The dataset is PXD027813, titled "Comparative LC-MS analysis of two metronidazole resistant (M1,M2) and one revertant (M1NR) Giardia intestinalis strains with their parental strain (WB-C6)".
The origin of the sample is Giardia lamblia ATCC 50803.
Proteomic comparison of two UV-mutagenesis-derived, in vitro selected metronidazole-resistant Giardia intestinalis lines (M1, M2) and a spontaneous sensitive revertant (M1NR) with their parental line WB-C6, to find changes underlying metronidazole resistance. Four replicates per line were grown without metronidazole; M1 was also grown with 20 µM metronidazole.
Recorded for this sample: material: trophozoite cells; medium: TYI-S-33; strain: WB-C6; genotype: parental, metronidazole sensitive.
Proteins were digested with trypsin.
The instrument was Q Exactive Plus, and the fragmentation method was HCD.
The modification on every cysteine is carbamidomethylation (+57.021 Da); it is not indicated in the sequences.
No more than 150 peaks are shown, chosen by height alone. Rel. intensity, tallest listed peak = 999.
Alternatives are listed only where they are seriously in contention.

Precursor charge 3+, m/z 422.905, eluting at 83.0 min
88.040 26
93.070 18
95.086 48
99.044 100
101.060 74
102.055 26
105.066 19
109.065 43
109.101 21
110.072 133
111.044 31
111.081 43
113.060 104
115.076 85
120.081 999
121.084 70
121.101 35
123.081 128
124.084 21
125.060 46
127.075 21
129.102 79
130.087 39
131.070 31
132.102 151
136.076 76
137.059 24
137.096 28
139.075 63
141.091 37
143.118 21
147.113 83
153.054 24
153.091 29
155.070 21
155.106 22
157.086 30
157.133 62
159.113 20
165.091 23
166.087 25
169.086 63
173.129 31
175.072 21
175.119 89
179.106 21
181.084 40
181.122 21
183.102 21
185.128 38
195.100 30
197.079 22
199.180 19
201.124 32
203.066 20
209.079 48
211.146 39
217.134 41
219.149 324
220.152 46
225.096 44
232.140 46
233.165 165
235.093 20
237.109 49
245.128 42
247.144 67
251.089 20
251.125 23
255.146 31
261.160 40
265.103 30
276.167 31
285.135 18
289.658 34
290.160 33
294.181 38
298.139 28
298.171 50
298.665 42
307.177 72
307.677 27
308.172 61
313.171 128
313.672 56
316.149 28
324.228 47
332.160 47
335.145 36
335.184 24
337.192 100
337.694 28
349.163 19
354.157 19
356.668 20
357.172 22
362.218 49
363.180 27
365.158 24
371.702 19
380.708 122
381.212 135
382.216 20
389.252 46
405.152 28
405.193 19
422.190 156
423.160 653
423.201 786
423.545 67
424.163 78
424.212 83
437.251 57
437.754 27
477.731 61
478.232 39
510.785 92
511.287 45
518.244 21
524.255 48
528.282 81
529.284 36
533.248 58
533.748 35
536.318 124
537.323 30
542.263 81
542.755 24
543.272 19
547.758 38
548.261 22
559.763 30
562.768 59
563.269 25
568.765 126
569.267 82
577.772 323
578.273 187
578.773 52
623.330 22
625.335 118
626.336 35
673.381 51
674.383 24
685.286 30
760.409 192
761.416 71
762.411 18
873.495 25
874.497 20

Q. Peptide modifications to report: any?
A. No, there is none to report.

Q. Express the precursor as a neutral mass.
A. Applying (m/z − 1.00728) × 3 yields 1265.693 Da.

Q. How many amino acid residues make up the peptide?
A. It has 10 residues.

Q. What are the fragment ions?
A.
120.081 → imm F
219.149 → a2
760.409 → y6
110.072 → imm H
536.318 → y4
380.708 → y6^2
337.192 → y5^2
510.785 → y8^2
175.119 → y1
761.416 → y6 M+1
121.084 → imm F M+1
247.144 → b2
437.251 → y7^2
673.381 → y5
389.252 → y3
220.152 → a2 M+1
511.287 → y8^2 M+1
276.167 → y2
537.323 → y4 M+1
337.694 → y5^2 M+1
437.754 → y7^2 M+1
873.495 → y7
674.383 → y5 M+1
874.497 → y7 M+1
371.702 → y6-H2O^2

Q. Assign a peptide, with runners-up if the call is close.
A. FVFLSHFLTR - very high
Probable second peptide in the scan: GLHFSVPFSFK/3 at m/z 422.56, with y1 147.113, y2 294.181, b3 308.172, y3 381.212, y4 528.282, y5 625.335